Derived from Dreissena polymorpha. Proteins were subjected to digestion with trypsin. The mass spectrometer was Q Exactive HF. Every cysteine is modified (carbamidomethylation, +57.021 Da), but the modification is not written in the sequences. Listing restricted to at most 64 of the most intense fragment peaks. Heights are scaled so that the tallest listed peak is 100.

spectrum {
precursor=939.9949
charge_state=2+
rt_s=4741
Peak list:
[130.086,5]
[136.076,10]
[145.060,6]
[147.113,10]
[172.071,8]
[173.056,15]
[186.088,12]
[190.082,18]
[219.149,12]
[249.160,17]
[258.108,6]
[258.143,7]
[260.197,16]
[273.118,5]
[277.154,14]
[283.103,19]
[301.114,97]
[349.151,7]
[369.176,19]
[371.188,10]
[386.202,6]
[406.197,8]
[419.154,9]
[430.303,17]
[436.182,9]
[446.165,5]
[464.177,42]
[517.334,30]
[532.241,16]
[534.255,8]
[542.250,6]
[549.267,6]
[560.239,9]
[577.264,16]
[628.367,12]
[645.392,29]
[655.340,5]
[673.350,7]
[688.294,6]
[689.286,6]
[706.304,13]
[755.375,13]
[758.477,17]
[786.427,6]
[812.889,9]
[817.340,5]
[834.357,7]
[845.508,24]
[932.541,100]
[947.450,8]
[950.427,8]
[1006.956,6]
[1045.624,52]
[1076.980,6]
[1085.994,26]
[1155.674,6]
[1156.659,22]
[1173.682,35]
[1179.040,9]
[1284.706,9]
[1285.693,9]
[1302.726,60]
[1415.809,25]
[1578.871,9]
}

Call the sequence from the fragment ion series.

The precursor's neutral mass is 1877.975 Da, given m/z 939.9949 and charge 2+.

Stepping through the y ions from the C-terminus, beginning from water plus a proton (19.018):
y1 147.113: +128.095 = K
y2 260.197: +113.084 = L/I
y4 430.303: +170.106 = a mass that would fit A + V, or G + L/I
y5 517.334: +87.031 = S
y6 645.392: +128.058 = Q
y7 758.477: +113.085 = L/I
y8 845.508: +87.031 = S
y9 932.541: +87.033 = S
y10 1045.624: +113.083 = L/I
y11 1173.682: +128.058 = Q
y12 1302.726: +129.044 = E
y13 1415.809: +113.083 = L/I
y14 1578.871: +163.062 = Y
From the last y ion up to MH+: 300.11 = a mass that would fit H + Y, or N + W

b ladder from the N-terminus, baseline proton = 1.007:
b2 173.056: +172.049 = a mass that would fit D + G
b3 301.114: +128.058 = Q
b4 464.177: +163.063 = Y
b5 577.264: +113.087 = L/I
b6 706.304: +129.040 = E
b7 834.357: +128.053 = Q
b8 947.450: +113.093 = L/I

Putting the steps together: [172.049]QYLEQLSSLQS[170.106]LK. This is not a full sequence. Leu and Ile weigh the same, so both are written L.

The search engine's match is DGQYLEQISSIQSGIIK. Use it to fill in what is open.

Gap 172.049 -> DG (172.048)
Gap 170.106 -> GI (170.106)
The whole peptide comes to 1877.973 Da, against 1877.975 measured.

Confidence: 99%
Annotated peaks: y_1-NH3 = 130.086 | imm Y = 136.076 | a_2 = 145.060 | y_1 = 147.113 | b_2 = 173.056 | internal GQ = 186.088 | internal YL-CO = 249.160 | internal EQ = 258.108 | internal SGI = 258.143 | y_2 = 260.197 | a_3 = 273.118 | internal YL = 277.154 | b_3-H2O = 283.103 | b_3 = 301.114 | internal GQY = 349.151 | internal IQSG = 386.202 | internal YLE = 406.197 | y_4 = 430.303 | a_4 = 436.182 | b_4-H2O = 446.165 | b_4 = 464.177 | y_5 = 517.334 | internal QYLE = 534.255 | a_5 = 549.267 | b_5-NH3 = 560.239 | b_5 = 577.264 | y_6-NH3 = 628.367 | y_6 = 645.392 | b_6-H2O = 688.294 | b_6 = 706.304 | y_7 = 758.477 | b_7-NH3 = 817.340 | b_7 = 834.357 | y_8 = 845.508 | y_9 = 932.541 | b_8 = 947.450 | y_10 = 1045.624 | y_11-H2O = 1155.674 | y_11-NH3 = 1156.659 | y_11 = 1173.682 | y_12-H2O = 1284.706 | y_12-NH3 = 1285.693 | y_12 = 1302.726 | y_13 = 1415.809 | y_14 = 1578.871